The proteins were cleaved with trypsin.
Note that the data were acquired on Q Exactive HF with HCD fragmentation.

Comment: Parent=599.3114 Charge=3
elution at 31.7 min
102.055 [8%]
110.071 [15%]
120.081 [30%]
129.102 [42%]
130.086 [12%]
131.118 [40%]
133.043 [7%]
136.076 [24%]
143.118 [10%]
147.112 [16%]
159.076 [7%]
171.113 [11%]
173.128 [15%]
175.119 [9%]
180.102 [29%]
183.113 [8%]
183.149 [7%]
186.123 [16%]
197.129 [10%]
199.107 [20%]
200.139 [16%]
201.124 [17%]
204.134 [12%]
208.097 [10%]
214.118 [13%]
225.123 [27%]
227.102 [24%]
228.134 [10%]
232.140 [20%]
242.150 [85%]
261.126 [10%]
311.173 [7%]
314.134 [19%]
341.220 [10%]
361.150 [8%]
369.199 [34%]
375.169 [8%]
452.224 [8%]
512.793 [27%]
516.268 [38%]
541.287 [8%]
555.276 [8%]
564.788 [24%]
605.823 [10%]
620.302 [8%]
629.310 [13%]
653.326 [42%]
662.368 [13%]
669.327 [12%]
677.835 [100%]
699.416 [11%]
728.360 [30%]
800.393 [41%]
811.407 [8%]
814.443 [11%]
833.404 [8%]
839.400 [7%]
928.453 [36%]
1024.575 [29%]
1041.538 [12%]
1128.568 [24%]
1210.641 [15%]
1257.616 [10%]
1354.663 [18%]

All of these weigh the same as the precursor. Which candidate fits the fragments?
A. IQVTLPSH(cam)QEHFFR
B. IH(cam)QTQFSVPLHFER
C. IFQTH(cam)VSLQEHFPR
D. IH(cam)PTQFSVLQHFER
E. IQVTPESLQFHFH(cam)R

Answer: E (IQVTPESLQFHFH(cam)R).

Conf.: good
Explained peaks:
y(10)(2+): 677.835
b(2): 242.150
y(4): 653.326
y(5): 800.393
y(3): 516.268
y(6): 928.453
y(2): 369.199
immonium F: 120.081
y(11)(2+): 728.360
b(2)-NH3: 225.123
internal PE: 227.102
y(8)(2+): 564.788
y(8): 1128.568
internal TP: 199.107
internal PES: 314.134
y(10): 1354.663
internal VT: 201.124
internal QV-CO: 200.139
immonium H: 110.071
internal VT-CO: 173.128
y(9)(2+): 629.310
y(10)-NH3(2+): 669.327
y(7): 1041.538
internal TP-CO: 171.113
y(9): 1257.616
b(3): 341.220
internal QV: 228.134
y(1): 175.119
y(9)-H2O(2+): 620.302
internal VT-H2O: 183.113
y(13)-NH3(2+): 833.404
internal PESLQ: 555.276
b(13)(2+): 811.407
immonium E: 102.055